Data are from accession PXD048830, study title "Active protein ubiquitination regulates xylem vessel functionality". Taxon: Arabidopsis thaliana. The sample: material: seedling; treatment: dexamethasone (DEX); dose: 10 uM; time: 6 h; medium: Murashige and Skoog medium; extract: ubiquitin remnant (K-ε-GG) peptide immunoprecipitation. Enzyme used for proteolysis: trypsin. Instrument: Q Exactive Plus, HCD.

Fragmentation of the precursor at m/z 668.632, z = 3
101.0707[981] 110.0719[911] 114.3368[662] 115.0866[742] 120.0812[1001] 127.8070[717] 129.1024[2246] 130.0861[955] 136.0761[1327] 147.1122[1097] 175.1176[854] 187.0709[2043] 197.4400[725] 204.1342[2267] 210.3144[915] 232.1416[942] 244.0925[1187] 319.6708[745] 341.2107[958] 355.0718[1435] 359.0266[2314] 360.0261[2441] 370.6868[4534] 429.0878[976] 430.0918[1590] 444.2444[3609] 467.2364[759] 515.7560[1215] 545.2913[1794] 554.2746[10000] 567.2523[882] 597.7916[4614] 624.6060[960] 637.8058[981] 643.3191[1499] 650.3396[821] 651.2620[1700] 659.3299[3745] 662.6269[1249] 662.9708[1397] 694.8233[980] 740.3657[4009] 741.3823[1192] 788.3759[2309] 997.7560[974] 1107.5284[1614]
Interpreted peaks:
444.2444 y4
788.3759 y7
129.1024 y1-H2O
545.2913 y5
662.6269 prec-H2O+++
515.7560 y8++
244.0925 b2
147.1122 y1
101.0707 a1
130.0861 y1-NH3
Possible peptides:
* QDGEGEATDAK[+114.0429]NETPAEK, highly likely
PTMs: a diglycine remnant of ubiquitin on K11
Share of listed intensity explained: 21%
Backbone bonds with an ion: 6 of 17
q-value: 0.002
Order taken from the database: Q1-D2, G3-A10, N12-E13, P15-E17